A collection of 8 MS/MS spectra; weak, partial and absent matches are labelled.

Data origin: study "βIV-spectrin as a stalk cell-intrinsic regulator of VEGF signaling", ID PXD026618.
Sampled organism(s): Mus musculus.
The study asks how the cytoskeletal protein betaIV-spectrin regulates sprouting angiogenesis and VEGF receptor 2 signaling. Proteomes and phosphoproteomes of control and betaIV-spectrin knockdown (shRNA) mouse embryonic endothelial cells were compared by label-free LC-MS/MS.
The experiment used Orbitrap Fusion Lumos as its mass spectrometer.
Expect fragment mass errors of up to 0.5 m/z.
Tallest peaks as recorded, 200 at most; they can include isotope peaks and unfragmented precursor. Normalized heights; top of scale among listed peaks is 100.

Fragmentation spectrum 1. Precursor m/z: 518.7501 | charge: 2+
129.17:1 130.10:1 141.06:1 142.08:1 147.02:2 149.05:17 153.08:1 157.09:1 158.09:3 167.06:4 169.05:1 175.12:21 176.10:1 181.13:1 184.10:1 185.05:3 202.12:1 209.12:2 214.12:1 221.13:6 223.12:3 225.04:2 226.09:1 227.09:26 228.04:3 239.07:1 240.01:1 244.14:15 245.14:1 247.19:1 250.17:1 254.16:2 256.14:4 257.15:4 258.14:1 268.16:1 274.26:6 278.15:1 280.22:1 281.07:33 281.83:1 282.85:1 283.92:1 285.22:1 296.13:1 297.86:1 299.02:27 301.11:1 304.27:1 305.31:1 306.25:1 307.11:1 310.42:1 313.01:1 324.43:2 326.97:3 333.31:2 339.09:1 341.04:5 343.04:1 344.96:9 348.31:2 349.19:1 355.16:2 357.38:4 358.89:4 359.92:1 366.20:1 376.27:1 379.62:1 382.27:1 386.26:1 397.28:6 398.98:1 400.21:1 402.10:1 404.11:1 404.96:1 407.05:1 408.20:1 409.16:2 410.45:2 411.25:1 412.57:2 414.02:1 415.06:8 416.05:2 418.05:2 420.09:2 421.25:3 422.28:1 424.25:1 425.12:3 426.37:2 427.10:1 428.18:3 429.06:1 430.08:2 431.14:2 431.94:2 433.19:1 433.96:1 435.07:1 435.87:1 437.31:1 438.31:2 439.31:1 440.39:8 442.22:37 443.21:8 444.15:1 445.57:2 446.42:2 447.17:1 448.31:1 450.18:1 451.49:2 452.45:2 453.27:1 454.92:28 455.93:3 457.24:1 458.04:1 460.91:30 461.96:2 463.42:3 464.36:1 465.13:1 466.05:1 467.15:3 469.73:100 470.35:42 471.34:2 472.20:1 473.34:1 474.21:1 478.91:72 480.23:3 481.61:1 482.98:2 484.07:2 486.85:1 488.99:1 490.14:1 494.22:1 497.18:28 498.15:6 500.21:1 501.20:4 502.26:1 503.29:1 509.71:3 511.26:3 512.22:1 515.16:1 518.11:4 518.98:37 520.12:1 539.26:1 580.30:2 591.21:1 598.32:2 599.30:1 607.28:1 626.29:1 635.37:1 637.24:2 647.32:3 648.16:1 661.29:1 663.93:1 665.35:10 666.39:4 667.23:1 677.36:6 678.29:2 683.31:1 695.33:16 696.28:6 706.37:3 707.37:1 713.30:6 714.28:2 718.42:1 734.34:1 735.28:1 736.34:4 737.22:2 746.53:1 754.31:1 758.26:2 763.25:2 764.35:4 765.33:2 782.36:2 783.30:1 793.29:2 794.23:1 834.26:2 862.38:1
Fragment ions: 175.12: y1 +R; 274.26: y2 +V; 428.18: y4 +GP; 793.29: y7 +TPS[+79.9663]; 244.14: b2 +RS; 344.96: b3 +T; 442.22: b4 +P; 763.25: b7 +S[+79.9663]GP; 158.09: y1-NH3; 497.18: y5-H3PO4; 695.33: y7-H3PO4; 227.09: b2-NH3; 425.12: b4-NH3; 511.26: b5-H3PO4; 665.35: b7-H3PO4; 764.35: b8-H3PO4; 469.73: precursor-H3PO4++; 429.06: y4 isotope; 443.21: b4 isotope; 498.15: y5-H3PO4 isotope; 512.22: b5-H3PO4 isotope; 696.28: y7-H3PO4 isotope; 765.33: b8-H3PO4 isotope; 794.23: y7 isotope
Putative peptide: RSTPS[+79.9663]GPVR (confidence 0.60); alternatively RST[+79.9663]PSGPVR (confidence 0.20); alternatively RS[+79.9663]TPSGPVR (confidence 0.10); alternatively SRPSS[+79.9663]PAVR (confidence 0.05)

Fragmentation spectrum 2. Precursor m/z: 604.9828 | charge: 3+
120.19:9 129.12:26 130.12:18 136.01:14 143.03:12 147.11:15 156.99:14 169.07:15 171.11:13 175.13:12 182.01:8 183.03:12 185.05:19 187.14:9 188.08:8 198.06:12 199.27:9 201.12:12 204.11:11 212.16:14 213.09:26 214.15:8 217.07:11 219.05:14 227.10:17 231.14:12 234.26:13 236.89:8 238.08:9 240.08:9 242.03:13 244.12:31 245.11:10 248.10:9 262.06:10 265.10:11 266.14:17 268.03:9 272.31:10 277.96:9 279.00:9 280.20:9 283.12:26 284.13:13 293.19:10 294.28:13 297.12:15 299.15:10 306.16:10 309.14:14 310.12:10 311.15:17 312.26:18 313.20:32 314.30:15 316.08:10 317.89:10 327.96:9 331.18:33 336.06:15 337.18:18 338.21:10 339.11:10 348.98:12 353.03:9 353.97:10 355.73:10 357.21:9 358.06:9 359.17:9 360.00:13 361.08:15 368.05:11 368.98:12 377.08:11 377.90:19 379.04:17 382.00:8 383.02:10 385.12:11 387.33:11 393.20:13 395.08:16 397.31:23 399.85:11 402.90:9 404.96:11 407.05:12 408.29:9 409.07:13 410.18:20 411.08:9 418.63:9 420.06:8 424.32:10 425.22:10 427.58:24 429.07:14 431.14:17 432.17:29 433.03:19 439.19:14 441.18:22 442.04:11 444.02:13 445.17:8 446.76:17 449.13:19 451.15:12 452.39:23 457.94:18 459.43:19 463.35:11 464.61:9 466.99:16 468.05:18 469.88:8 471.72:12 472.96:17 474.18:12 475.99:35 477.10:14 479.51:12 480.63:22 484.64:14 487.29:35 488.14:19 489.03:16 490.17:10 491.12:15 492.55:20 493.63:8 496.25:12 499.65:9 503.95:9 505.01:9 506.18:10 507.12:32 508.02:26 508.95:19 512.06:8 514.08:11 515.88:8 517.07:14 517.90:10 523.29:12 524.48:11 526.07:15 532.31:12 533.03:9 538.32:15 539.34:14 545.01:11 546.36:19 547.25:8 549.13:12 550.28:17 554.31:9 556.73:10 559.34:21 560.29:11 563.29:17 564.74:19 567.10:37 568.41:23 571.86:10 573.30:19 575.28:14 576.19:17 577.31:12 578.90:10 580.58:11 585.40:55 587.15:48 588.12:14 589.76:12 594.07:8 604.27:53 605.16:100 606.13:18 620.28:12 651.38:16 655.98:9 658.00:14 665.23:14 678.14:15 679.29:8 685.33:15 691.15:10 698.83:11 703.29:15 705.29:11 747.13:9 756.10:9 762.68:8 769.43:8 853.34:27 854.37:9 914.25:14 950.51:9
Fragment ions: 147.11: y1 +K; 331.18: y3 +PS; 685.33: y7; 853.34: y9 +PA; 427.58: y9++; 950.51: y10 +P; 475.99: y10++; 265.10: b2 +S[+79.9663]P; 336.06: b3 +A; 407.05: b4 +A; 432.17: b9++; 480.63: b10++ +P; 564.74: b12++ +PA; 129.12: y1-H2O; 854.37: y9 isotope
Putative peptide: S[+79.9663]PAASAPSLPPAAAVLPSK isolated at M+1 (confidence 0.85); alternatively SPAAS[+79.9663]APSLPPAAAVLPSK isolated at M+1 (confidence 0.10)
Calculated mass: 1810.9230 Da

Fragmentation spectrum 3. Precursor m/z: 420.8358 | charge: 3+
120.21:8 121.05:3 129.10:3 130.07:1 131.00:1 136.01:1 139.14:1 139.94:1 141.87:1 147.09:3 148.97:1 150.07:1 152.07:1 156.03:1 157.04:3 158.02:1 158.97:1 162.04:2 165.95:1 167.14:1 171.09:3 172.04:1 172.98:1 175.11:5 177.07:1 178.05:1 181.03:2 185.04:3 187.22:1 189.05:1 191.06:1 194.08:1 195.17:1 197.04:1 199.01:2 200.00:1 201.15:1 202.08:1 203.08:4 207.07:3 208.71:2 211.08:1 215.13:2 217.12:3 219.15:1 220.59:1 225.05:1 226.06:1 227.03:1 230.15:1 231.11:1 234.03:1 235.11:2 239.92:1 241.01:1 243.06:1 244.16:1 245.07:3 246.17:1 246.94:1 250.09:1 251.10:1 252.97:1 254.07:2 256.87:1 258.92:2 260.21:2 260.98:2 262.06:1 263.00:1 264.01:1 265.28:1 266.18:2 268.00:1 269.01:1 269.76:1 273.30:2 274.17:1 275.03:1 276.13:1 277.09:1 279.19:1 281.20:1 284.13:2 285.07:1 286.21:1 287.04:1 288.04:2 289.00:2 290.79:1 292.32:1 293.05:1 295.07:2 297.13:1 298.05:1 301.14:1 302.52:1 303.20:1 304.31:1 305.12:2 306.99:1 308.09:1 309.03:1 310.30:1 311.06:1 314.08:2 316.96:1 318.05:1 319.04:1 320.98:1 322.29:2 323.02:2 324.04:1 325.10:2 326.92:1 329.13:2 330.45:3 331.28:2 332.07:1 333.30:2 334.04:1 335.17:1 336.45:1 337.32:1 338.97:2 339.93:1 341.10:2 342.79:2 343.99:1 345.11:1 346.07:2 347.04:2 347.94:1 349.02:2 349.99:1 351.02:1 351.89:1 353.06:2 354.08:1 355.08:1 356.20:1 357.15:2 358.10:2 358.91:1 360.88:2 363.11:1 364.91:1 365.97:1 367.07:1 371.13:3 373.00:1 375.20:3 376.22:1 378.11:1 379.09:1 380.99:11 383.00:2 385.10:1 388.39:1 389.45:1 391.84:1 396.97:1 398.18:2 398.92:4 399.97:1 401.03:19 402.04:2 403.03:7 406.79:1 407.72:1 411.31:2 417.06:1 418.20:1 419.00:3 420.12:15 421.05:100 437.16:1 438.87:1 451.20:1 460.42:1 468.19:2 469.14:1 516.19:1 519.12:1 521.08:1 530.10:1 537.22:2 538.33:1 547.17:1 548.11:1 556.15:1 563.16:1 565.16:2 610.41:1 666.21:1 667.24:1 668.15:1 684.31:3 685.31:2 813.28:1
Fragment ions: 147.09: y1 +K; 284.13: y2 +H; 371.13: y3 +S; 468.19: y4 +P; 235.11: b2 +FS; 129.10: y1-H2O; 266.18: y2-H2O; 120.21: imm. F
Putative peptide: FSDEFS[+79.9663]PSHK (confidence 0.95)
Calculated mass: 1259.4860 Da

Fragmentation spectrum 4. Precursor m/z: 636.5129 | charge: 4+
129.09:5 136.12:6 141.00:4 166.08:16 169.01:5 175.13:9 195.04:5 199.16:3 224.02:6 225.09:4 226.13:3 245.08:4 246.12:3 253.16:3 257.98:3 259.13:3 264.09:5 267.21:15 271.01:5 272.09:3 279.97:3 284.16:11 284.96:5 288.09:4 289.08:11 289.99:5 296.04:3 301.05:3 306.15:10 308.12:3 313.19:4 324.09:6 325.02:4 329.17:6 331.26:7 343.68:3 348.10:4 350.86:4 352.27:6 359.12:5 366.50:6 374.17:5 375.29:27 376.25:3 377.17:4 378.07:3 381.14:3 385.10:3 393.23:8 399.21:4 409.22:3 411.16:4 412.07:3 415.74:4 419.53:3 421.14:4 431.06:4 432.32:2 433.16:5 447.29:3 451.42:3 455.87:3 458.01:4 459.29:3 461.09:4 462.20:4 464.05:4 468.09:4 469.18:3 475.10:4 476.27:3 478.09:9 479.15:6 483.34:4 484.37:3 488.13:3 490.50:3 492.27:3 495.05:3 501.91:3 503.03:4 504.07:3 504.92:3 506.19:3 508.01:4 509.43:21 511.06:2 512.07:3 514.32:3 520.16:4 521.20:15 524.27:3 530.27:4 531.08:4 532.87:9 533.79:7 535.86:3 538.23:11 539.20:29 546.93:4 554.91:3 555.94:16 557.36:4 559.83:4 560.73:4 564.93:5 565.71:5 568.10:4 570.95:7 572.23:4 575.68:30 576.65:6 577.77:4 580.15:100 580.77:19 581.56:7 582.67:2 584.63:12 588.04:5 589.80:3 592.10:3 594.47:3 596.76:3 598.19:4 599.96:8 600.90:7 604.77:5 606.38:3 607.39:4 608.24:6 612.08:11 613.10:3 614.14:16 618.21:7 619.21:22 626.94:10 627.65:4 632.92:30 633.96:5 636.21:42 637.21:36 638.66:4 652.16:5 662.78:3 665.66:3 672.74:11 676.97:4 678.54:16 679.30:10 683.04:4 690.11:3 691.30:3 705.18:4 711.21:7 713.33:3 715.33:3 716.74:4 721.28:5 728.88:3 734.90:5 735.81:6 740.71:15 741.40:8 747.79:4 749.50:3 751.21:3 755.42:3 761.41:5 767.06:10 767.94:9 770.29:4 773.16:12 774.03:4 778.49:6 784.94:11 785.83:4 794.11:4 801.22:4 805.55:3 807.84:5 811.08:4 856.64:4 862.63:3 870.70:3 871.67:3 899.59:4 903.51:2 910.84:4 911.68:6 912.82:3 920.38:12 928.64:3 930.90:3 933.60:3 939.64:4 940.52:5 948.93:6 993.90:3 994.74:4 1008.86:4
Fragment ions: 175.13: y1 +R; 331.26: y2 +R; 166.08: y2++; 267.21: y4++ +SD; 375.29: y6++ +TD; 584.63: y9++ +HS[+79.9663]D; 129.09: b2 +GA; 632.92: b19+++; 521.20: a6; 612.08: precursor-H3PO4++++
Putative peptide: GAPADHGPEGSGGERHS[+79.9663]DTDSDRR (confidence 0.65); alternatively GAPADHGPEGS[+79.9663]GGERHSDTDSDRR (confidence 0.25); alternatively GAPADHGPEGSGGERHSDT[+79.9663]DSDRR (confidence 0.05)

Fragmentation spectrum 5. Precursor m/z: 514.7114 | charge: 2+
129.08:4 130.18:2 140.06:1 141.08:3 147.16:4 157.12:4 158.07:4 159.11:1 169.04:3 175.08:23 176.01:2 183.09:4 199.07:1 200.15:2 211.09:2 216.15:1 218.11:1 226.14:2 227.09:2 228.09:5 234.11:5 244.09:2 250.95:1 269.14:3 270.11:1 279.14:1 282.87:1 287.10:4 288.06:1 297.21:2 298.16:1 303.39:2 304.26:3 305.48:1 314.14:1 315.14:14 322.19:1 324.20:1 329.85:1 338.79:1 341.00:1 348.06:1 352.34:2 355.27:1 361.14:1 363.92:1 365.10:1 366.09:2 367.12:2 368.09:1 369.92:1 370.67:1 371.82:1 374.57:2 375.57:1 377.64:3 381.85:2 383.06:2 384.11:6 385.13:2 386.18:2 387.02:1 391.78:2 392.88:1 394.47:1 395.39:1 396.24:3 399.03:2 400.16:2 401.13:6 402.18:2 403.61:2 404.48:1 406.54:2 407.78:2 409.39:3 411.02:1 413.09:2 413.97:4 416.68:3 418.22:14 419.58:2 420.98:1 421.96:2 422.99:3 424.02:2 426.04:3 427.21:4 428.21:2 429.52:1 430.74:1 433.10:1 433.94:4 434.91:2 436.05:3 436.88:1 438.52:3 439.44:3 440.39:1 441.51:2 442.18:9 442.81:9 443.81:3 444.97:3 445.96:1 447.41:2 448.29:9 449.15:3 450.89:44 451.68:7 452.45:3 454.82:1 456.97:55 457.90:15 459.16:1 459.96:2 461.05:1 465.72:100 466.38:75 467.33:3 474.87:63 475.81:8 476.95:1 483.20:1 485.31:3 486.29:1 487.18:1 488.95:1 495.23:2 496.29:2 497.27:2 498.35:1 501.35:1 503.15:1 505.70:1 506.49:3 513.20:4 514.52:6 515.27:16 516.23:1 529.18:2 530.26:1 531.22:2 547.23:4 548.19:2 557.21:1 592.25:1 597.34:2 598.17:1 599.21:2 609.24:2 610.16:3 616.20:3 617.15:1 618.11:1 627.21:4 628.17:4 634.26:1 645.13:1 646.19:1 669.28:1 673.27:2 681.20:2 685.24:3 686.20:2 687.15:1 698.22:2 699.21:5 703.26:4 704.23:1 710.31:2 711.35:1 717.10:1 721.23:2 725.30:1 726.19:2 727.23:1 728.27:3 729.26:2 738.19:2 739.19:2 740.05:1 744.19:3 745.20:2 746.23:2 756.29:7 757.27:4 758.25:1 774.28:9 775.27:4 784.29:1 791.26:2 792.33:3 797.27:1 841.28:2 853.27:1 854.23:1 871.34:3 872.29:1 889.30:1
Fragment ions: 175.08: y1 +R; 304.26: y2 +E; 418.22: y3 +N; 547.23: y4 +E; 228.09: b2 +RA; 315.14: b3 +S; 529.18: y4-H2O; 616.20: y5-H3PO4; 703.26: y6-H3PO4; 774.28: y7-H3PO4; 384.11: b4-H3PO4; 627.21: b6-H3PO4; 756.29: b7-H3PO4; 129.08: a1; 200.15: a2; 465.72: precursor-H3PO4++; 385.13: b4-H3PO4 isotope; 548.19: y4 isotope; 617.15: y5-H3PO4 isotope; 704.23: y6-H3PO4 isotope; 757.27: b7-H3PO4 isotope; 775.27: y7-H3PO4 isotope
Putative peptide: RASS[+79.9663]ENER (confidence 0.95)
Calculated mass: 1027.4084 Da

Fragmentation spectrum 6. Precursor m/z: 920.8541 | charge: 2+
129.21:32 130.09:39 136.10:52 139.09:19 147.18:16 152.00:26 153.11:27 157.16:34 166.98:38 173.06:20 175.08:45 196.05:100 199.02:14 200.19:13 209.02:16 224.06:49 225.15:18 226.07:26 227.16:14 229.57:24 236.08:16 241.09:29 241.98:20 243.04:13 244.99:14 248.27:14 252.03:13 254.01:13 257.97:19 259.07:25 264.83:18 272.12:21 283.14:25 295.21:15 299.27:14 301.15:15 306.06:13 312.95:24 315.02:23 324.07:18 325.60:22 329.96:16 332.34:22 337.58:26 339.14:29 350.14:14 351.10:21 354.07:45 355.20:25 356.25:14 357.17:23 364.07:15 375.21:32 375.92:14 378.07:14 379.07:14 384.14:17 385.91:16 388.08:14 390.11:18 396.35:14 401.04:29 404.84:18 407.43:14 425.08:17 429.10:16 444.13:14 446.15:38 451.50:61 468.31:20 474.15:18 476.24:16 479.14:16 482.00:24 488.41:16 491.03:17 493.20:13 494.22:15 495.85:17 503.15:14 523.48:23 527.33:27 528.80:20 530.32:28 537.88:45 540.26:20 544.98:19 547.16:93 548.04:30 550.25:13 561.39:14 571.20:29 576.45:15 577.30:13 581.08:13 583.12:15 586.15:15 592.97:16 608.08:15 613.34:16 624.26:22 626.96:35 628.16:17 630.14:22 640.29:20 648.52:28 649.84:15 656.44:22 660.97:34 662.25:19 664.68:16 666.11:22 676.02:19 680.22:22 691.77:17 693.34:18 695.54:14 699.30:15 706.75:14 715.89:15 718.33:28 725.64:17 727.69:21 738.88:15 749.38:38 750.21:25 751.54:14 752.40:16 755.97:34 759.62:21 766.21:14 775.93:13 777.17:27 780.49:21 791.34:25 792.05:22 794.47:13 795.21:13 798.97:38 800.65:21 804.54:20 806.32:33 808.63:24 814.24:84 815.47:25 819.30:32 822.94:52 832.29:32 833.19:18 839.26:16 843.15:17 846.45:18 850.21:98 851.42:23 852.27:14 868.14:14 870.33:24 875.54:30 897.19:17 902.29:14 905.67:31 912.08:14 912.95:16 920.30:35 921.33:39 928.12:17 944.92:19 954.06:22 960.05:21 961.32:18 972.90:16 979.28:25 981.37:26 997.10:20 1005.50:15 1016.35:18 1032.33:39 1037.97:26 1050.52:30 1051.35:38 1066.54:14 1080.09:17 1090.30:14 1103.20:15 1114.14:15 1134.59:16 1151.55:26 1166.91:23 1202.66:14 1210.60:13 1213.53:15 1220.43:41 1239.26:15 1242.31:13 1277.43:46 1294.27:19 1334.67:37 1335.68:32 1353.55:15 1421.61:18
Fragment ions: 175.08: y1 +R; 375.21: y3 +SI; 446.15: y4 +A; 547.16: y5 +T; 662.25: y6 +D; 749.38: y7 +S; 850.21: y8 +T; 979.28: y9 +E; 1050.52: y10 +A; 1151.55: y11 +T; 1294.27: b13; 1220.43: y12-H3PO4; 1277.43: y13-H3PO4; 1421.61: y15-H3PO4; 224.06: b3-H3PO4; 425.08: b6-H3PO4; 548.04: y5 isotope
Putative peptide: GS[+79.9663]PSGGS[+79.9663]TAETSDTASIR (confidence 0.60); alternatively GS[+79.9663]PS[+79.9663]GGSTAETSDTASIR (confidence 0.15); alternatively GSPS[+79.9663]GGS[+79.9663]TAETSDTASIR (confidence 0.10); alternatively GS[+79.9663]PSGGST[+79.9663]AETSDTASIR (confidence 0.10)

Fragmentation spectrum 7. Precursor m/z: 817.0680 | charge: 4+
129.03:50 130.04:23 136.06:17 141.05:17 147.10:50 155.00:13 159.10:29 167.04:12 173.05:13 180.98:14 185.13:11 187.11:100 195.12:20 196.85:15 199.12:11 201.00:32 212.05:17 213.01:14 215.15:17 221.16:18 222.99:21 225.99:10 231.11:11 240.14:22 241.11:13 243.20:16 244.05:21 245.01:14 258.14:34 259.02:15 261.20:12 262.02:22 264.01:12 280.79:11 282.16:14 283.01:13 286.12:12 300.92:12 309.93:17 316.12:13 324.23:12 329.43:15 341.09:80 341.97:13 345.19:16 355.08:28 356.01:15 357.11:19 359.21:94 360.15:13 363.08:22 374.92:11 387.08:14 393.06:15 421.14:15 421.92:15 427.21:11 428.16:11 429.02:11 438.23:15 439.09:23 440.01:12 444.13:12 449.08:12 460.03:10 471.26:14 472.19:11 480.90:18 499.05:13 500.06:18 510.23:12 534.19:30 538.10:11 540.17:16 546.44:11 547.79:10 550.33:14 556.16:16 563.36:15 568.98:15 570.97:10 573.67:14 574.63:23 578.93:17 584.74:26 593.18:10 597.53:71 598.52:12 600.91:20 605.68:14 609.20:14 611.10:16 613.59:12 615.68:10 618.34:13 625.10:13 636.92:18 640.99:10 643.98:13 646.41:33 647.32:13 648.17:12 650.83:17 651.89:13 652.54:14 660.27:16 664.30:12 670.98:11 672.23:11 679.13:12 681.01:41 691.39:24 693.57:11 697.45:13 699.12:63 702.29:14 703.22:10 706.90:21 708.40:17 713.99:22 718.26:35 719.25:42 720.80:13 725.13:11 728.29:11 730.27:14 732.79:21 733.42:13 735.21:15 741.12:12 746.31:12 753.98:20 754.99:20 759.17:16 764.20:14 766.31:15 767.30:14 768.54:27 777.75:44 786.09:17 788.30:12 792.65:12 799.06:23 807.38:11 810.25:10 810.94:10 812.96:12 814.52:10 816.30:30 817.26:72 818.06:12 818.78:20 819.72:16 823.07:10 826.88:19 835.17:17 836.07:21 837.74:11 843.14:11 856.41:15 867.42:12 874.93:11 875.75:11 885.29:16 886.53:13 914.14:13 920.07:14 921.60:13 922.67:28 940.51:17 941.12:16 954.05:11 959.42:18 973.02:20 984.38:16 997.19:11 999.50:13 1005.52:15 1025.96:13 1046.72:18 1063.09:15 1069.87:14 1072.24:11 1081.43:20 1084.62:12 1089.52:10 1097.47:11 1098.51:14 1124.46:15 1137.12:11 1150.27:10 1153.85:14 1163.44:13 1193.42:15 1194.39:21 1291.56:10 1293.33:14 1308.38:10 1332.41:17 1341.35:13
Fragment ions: 147.10: y1 +K; 262.02: y2 +D; 359.21: y3 +P; 708.40: y6 +GYE; 1193.42: y10; 597.53: y10++; 719.25: y12++ +ED; 941.12: y16++; 1005.52: y17++ +E; 187.11: b2 +GE; 258.14: b3 +A; 387.08: b4 +E; 129.03: y1-H2O; 136.06: imm. Y; 360.15: y3 isotope
Putative peptide: GEAEQS[+79.9663]EEEGEEEDKAEDAREEGYEPDK isolated at M+1 (confidence 0.99)
Calculated mass: 3263.2423 Da

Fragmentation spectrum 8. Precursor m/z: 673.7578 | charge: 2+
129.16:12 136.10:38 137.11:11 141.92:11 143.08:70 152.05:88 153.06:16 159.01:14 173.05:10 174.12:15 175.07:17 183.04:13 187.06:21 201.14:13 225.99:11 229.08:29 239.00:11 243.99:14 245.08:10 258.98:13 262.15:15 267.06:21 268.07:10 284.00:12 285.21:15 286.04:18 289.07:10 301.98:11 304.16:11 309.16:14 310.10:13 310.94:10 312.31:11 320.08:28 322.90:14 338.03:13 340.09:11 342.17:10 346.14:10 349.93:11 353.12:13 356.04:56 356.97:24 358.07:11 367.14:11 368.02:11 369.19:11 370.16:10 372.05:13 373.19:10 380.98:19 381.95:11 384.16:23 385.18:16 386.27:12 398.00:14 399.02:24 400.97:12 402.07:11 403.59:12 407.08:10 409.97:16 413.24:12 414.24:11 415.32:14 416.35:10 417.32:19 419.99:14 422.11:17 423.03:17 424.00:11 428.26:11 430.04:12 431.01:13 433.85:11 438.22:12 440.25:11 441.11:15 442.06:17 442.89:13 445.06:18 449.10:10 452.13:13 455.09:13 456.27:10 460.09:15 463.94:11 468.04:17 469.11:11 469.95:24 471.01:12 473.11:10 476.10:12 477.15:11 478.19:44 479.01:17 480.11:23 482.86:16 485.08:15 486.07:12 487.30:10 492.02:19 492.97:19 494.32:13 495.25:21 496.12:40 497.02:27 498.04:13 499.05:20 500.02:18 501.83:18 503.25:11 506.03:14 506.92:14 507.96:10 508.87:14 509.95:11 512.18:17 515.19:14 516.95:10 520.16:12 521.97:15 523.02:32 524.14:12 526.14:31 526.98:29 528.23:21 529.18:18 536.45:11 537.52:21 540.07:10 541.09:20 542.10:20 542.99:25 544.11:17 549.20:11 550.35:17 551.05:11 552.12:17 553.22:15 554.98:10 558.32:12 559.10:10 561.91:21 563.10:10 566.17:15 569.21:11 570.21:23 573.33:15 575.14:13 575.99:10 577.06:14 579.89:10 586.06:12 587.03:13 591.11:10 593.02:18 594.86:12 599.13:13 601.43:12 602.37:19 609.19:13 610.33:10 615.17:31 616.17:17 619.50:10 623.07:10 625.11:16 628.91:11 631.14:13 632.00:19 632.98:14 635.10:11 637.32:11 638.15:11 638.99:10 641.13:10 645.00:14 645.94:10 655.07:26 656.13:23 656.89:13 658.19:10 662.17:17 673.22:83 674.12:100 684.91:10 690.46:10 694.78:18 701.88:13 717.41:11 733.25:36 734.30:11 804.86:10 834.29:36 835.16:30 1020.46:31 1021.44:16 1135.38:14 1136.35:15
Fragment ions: 175.07: y1 +R; 262.15: y2 +S; 478.19: y4 +SE; 229.08: b2 +LD; 286.04: b3 +G; 415.32: b4 +E; 733.25: y7-H3PO4; 834.29: y8-H3PO4; 1020.46: y10-H3PO4; 1135.38: y11-H3PO4; 201.14: a2; 479.01: y4 isotope; 734.30: y7-H3PO4 isotope; 1021.44: y10-H3PO4 isotope
Putative peptide: LDGETAS[+79.9663]DSESR (confidence 0.90)
Calculated mass: 1345.5035 Da